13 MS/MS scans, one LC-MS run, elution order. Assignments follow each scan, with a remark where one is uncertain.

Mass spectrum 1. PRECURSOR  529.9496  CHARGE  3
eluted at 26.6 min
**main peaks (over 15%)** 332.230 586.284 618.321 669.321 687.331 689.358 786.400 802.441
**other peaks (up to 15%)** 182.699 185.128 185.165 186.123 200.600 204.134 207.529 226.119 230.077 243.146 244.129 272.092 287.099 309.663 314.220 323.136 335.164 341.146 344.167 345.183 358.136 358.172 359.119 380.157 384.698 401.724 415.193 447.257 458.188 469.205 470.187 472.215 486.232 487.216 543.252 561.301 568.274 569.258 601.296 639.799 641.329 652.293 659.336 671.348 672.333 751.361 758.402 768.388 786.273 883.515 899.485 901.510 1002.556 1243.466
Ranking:
1. KNDEVTVIAGNDKGK | 99%
Mass error: +0.4 ppm; Bond coverage: 12 of 14
What each peak is:
int. IA 185.128
y2-H2O 186.123
y2 204.134
b2-NH3 226.119
int. ND 230.077
b2 243.146
int. DK 244.129
int. GND 287.099
y6++ 309.663
y3-H2O 314.220
y3 332.230
b6-H2O++ 335.164
b3-NH3 341.146
b6++ 344.167
y7++ 345.183
int. AGND 358.136
b3 358.172
int. NDE 359.119
b7-H2O++ 384.698
y8++ 401.724
int. GNDK 415.193
y4 447.257
int. NDEV 458.188
b4-H2O 469.205
b4-NH3 470.187
b4 487.216
y5 561.301
b5-H2O 568.274
b5-NH3 569.258
b5 586.284
y6-NH3 601.296
y6 618.321
a6 659.336
b6-H2O 669.321
y7-H2O 671.348
y7-NH3 672.333
b6 687.331
y7 689.358
a7 758.402
b7-H2O 768.388
b7 786.400
y8 802.441
b8 899.485
y9 901.510
y10 1002.556

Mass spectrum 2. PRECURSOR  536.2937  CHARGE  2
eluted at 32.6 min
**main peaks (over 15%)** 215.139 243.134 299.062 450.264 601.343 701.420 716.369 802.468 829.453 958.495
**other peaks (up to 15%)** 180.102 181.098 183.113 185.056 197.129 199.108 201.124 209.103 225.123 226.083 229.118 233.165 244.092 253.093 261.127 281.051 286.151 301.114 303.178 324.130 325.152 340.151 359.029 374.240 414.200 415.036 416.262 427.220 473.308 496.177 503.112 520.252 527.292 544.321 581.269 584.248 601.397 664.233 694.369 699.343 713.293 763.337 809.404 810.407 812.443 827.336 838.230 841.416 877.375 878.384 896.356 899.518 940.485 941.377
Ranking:
1. IEIDGQLQR | 99%
Mass error: +0.8 ppm; Bond coverage: 7 of 8
What each peak is:
int. ID-CO 201.124
a2 215.139
b2-H2O 225.123
int. ID 229.118
b2 243.134
y2-NH3 286.151
int. DGQ 301.114
y2 303.178
int. IDGQ 414.200
y3 416.262
precursor-H2O++ 527.292
y4 544.321
y5 601.343
y6-NH3 699.343
y6 716.369
y7 829.453
y8-H2O 940.485
y8 958.495

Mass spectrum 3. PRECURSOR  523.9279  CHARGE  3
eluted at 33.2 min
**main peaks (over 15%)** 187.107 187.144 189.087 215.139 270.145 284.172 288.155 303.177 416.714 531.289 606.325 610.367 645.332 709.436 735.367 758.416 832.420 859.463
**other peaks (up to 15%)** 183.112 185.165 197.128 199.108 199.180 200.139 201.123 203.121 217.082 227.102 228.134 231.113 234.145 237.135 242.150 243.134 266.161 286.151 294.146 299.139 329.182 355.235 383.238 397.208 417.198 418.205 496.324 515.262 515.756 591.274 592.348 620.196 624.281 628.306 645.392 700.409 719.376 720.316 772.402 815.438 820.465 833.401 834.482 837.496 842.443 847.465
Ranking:
1. GDNM(+15.99)ADIQVNLVHK | 90%
Mass error: +0.1 ppm; Bond coverage: 7 of 13
What each peak is:
y2-H2O 266.161
y2 284.172
y3 383.238
y4 496.324
y5 610.367
b6 620.196
y6 709.436
y7-NH3 820.465
y7 837.496
Likely also present: SVTLNIDQR/2 at m/z 523.29, with b2 187.107, b3 288.155, y2 303.177, y3 418.205, y4 531.289, y5 645.332, y6 758.416, y7 859.463

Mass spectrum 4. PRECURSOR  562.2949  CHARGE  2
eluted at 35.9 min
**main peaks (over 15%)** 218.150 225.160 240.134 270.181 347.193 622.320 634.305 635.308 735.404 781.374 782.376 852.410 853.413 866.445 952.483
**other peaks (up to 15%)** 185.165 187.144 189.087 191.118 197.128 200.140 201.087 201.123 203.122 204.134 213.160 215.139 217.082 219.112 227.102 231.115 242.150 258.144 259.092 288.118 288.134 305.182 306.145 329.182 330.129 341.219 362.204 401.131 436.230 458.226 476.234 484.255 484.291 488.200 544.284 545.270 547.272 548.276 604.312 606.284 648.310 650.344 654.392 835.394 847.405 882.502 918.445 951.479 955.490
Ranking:
1. GTVMLPYGTGK | 90%
Mass error: +0.8 ppm; Bond coverage: 6 of 10
What each peak is:
y2 204.134
b3-H2O 240.134
b3 258.144
y3 305.182
y4 362.204
b5-H2O 484.255
y6-H2O 604.312
y6 622.320
y7 735.404
y8 866.445
Likely also present: GIVAFSAEEAK/2 at m/z 561.30, with y2 218.150, b3 270.181, b4 341.219, y3 347.193, y4 476.234, y5 547.272, y6 634.305, y7 781.374, y8 852.410, y9 951.479

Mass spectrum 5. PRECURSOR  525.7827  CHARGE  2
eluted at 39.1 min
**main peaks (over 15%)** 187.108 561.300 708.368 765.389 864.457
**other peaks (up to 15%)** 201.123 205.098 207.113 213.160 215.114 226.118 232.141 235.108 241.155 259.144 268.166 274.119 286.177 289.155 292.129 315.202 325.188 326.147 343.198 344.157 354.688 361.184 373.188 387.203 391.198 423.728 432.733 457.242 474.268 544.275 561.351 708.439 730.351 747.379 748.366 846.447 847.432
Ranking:
1. SVVGFSLEGR | 99%
Mass error: +0.3 ppm; Bond coverage: 7 of 9
What each peak is:
b2 187.108
int. SL 201.123
int. GF 205.098
int. FS-CO 207.113
y2-NH3 215.114
y2 232.141
int. FS 235.108
b3-H2O 268.166
int. GFS-H2O 274.119
b3 286.177
int. GFS 292.129
a4 315.202
b4-H2O 325.188
b4 343.198
y3-NH3 344.157
y6++ 354.688
y3 361.184
int. VGFS 391.198
y8-H2O++ 423.728
y8++ 432.733
y4-NH3 457.242
y4 474.268
y5-NH3 544.275
y5 561.300
y6 708.368
y7-H2O 747.379
y7-NH3 748.366
y7 765.389
y8-H2O 846.447
y8-NH3 847.432
y8 864.457

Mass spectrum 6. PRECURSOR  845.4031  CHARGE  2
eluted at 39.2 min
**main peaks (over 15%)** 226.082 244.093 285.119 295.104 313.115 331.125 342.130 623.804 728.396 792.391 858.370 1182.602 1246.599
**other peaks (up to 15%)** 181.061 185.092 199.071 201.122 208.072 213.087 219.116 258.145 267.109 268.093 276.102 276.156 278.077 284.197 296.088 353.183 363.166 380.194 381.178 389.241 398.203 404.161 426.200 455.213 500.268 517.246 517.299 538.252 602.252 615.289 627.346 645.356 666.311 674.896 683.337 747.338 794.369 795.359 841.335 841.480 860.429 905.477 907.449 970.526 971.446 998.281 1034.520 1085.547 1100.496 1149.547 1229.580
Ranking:
1. ENSLPDEIM(+15.99)QQIEK | 99%
Mass error: -0.6 ppm; Bond coverage: 11 of 13
What each peak is:
int. PD-CO 185.092
int. SL 201.122
int. PD 213.087
b2-H2O 226.082
b2 244.093
y2-H2O 258.145
int. M(+15.99)Q 276.102
y2 276.156
b3-H2O 313.115
b3 331.125
int. PDE 342.130
y3 389.241
int. M(+15.99)QQ 404.161
b4-H2O 426.200
int. LPDE 455.213
y4-NH3 500.268
int. IM(+15.99)QQ 517.246
y4 517.299
int. PDEIM(+15.99) 602.252
y10-NH3++ 615.289
y10++ 623.804
y5-H2O 627.346
y5 645.356
y6-CH4SO 728.396
y6 792.391
y7-CH4SO 841.480
y7 905.477
y8-CH4SO 970.526
y8 1034.520
y9-CH4SO 1085.547
y9 1149.547
y10-CH4SO 1182.602
y10-NH3 1229.580
y10 1246.599

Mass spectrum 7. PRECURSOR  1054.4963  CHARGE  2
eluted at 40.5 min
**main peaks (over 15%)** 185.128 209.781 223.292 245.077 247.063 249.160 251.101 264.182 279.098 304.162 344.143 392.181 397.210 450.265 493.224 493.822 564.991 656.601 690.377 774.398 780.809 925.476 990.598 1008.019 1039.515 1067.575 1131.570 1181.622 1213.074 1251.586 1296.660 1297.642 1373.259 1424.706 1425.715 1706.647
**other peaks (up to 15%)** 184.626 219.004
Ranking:
1. IYDEVQDNPM(+15.99)LELVEER | 90%
Mass error: +0.0 ppm; Bond coverage: 4 of 16
What each peak is:
a2 249.160
y2 304.162
b3 392.181
y6 774.398
y9-CH4SO 1067.575
y9 1131.570
y10-CH4SO 1181.622
y12-CH4SO 1424.706
y12-CH4SO M+1 1425.715

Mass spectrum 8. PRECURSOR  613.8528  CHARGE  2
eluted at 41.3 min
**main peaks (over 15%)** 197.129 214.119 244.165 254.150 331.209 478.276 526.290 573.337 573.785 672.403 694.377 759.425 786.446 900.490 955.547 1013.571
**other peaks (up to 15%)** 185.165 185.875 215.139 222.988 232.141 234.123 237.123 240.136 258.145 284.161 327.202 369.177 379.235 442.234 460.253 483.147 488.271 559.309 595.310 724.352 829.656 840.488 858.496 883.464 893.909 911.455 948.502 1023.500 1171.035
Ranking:
1. GTLPVSLESVKP | 99%
Mass error: -0.6 ppm; Bond coverage: 5 of 11
What each peak is:
y2 244.165
b3-H2O 254.150
int. PVS 284.161
y9++ 478.276
int. PVSLE 526.290
y5 559.309
y7 759.425
y8-H2O 840.488
y8 858.496
y9 955.547
Likely also present: GGVINNVLEVGR/2 at m/z 613.85, with b3 214.119, y2 232.141, b4 327.202, y3 331.209, y4 460.253, y5 573.337, y6 672.403, y7 786.446, y8 900.490, y9 1013.571

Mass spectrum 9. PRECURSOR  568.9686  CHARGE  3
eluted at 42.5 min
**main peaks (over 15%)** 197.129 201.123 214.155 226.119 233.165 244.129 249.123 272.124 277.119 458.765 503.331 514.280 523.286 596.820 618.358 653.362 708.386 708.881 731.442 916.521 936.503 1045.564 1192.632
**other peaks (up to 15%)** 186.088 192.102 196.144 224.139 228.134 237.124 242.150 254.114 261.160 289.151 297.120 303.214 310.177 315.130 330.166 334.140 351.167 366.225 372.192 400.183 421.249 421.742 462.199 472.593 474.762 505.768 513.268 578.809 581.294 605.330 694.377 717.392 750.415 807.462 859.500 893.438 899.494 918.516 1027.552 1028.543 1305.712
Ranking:
1. DGVQIFEGQLDSLKR | 99%
Mass error: -0.2 ppm; Bond coverage: 10 of 14
What each peak is:
int. GQ 186.088
int. SL 201.123
int. QI-CO 214.155
int. VQ 228.134
int. IF-CO 233.165
int. QI 242.150
a3 244.129
int. FE-CO 249.123
b3-H2O 254.114
int. IF 261.160
b3 272.124
int. FE 277.119
int. EGQ-H2O 297.120
y2 303.214
int. EGQ 315.130
int. FEG 334.140
y6++ 366.225
b4 400.183
y7-H2O++ 421.249
y7-NH3++ 421.742
y8++ 458.765
int. FEGQ 462.199
y4 503.331
b5 513.268
y9-H2O++ 514.280
y9++ 523.286
y10++ 596.820
y5 618.358
y11++ 653.362
y12-H2O++ 708.386
y12-NH3++ 708.881
y12++ 717.392
y6 731.442
y7 859.500
y8-NH3 899.494
y8 916.521
y9-H2O 1027.552
y9-NH3 1028.543
y9 1045.564
y10 1192.632
y11 1305.712

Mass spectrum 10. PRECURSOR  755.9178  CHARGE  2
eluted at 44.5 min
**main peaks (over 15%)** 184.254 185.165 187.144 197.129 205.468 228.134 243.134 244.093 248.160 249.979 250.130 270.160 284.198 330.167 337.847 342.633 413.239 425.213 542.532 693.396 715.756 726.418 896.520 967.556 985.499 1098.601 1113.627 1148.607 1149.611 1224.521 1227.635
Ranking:
1. AVLEMAGIHDILTK | 90%
Mass error: -1.0 ppm; Bond coverage: 6 of 13
What each peak is:
y2 248.160
b3 284.198
b4 413.239
y6 726.418
y8 896.520
y9 967.556
y10 1098.601
y11 1227.635

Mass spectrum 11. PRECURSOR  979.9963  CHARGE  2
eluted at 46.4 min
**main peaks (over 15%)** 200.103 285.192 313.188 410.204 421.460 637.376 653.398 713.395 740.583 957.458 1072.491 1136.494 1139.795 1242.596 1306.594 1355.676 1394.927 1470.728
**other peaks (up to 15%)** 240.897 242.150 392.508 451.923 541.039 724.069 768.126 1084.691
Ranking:
1. AAGILNIGIDEDAAM(+15.99)EIAR | 60%
What each peak is:
b3 200.103
int. AGI 242.150
a4 285.192
b4 313.188
b7 653.398
y7-CH4SO 713.395
y9-CH4SO 957.458
y10-CH4SO 1072.491
y10 1136.494
y12-CH4SO 1242.596
y12 1306.594
y13-CH4SO 1355.676

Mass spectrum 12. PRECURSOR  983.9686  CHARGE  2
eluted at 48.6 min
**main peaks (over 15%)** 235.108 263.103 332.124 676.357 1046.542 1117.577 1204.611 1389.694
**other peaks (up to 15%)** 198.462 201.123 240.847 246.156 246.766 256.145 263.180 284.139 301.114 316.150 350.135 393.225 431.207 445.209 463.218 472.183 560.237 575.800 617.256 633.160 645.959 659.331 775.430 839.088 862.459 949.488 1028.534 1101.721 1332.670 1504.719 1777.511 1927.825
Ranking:
1. DFSLDGQSAPSSVPWFAR | 99%
Mass error: +0.3 ppm; Bond coverage: 14 of 17
What each peak is:
int. SL 201.123
a2 235.108
y2 246.156
int. PW-CO 256.145
b2 263.103
int. PW 284.139
int. DGQ 301.114
int. SLD 316.150
b3-H2O 332.124
b3 350.135
y3 393.225
int. PWF 431.207
b4-H2O 445.209
b4 463.218
b5-H2O 560.237
b6-H2O 617.256
y5-NH3 659.331
y5 676.357
y6 775.430
y7 862.459
y8 949.488
y9-H2O 1028.534
y9 1046.542
y10 1117.577
y11 1204.611
y12 1332.670
y13 1389.694
y14 1504.719

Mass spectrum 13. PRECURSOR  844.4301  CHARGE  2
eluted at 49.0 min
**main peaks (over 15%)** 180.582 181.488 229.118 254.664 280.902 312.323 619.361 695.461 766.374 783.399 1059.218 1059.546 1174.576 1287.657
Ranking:
1. IDTALDYLSYLGTSR | 90%
Mass error: -0.5 ppm; Bond coverage: 5 of 14
What each peak is:
b2 229.118
y7-NH3 766.374
y7 783.399
y9 1059.546
y10 1174.576
y11 1287.657

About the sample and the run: The sample was taken from Chlorobaculum tepidum TLS. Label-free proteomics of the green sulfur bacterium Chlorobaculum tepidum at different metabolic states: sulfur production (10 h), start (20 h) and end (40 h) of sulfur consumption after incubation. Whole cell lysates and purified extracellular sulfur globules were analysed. Recorded for this sample: material: extracellular sulfur globules; time: 40 hours post incubation. Digestion: trypsin. Fragmentation was carried out by HCD.